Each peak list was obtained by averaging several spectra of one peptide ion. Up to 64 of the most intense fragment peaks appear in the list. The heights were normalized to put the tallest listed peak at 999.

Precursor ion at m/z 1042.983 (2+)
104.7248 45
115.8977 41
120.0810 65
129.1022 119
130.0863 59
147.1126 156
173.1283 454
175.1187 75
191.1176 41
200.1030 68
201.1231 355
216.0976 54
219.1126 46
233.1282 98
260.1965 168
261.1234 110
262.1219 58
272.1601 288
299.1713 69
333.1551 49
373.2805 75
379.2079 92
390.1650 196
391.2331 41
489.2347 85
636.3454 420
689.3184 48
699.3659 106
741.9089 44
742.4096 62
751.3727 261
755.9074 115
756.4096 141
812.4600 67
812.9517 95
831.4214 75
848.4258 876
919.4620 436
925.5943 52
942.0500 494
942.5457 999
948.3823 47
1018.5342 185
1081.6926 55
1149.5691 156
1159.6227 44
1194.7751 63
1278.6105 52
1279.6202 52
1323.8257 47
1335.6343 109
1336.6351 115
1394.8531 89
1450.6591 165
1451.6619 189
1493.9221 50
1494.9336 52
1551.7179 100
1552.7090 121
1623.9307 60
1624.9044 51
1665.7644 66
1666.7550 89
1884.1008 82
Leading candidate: TVAFN(deam)TN(deam)GEMVAPN(deam)GSIGFR, probability 0.99
Mods: deamidation on N5, deamidation on N7 and deamidation on N14
Elemental formula: C90H137N23O32S
From protein: Respiratory nitrate reductase 1 alpha chain (narG, P09152)
Protein positions: 375-394
Taxon: Escherichia coli
Order taken from the database: T1-V2, F4-N5, G15-I17, G18-F19
Interpreted peaks:
120.0810  immonium F
173.1283  a2
175.1187  y1
191.1176  internal-AF-CO
201.1231  b2
219.1126  internal-AF
272.1601  b3
379.2079  y3
636.3454  y6
751.3727  y7
848.4258  y8
919.4620  y9
1018.5342  y10
1149.5691  y11
1278.6105  y12
1279.6202  y12+i
1335.6343  y13
1336.6351  y13+i
1450.6591  y14
1451.6619  y14+i
1551.7179  y15
1552.7090  y15+i

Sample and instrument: Origin (species): Escherichia coli. Tandem mass spectra were obtained by HCD.